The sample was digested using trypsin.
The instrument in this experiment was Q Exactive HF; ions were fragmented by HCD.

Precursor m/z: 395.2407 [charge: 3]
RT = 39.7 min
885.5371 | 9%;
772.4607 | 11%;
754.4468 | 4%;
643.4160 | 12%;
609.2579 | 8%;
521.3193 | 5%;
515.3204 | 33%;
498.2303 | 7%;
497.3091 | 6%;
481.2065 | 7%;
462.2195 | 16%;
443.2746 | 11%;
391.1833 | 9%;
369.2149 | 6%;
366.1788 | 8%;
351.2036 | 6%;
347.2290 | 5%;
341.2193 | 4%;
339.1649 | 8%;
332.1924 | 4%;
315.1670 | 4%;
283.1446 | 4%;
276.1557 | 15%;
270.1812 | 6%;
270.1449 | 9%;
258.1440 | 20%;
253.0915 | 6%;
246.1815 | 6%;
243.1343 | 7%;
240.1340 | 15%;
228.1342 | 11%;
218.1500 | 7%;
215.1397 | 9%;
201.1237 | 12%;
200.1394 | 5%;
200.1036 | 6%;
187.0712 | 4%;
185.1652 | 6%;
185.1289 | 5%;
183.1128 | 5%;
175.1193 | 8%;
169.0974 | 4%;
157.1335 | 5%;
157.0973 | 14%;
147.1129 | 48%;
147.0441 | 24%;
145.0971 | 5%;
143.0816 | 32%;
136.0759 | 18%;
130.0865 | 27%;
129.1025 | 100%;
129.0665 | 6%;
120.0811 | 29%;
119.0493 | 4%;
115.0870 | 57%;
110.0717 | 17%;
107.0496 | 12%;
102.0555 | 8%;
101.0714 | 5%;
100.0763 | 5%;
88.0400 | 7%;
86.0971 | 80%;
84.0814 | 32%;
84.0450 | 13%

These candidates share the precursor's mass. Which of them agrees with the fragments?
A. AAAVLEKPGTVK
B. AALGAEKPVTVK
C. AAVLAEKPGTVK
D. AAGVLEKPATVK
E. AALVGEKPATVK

D
Matched ions (b and y): 5 for A, 5 for B, 5 for C, 11 for D and 8 for E.

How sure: confident
Assignments: E-H2O immonium (84.0450) | K-NH3 immonium (84.0814) | L/I immonium (86.0971) | internal AG-CO (101.0714) | E immonium (102.0555) | a(2) (115.0870) | internal AG (129.0665) | y(1)-H2O (129.1025) | y(1)-NH3 (130.0865) | b(2) (143.0816) | y(1) (147.1129) | internal GV (157.0973) | internal PA (169.0974) | b(3) (200.1036) | y(4)-NH3^2 (201.1237) | internal LE-CO (215.1397) | internal AGV (228.1342) | internal EK-H2O (240.1340) | internal LE (243.1343) | y(2) (246.1815) | internal EK (258.1440) | internal PAT (270.1449) | internal GVL (270.1812) | internal AGVL (341.2193) | y(3) (347.2290) | internal PATV (369.2149) | y(8)^2 (443.2746) | y(5)-H2O (497.3091) | y(5) (515.3204) | y(10)^2 (521.3193) | y(6) (643.4160) | y(7)-H2O (754.4468) | y(7) (772.4607) | y(8) (885.5371)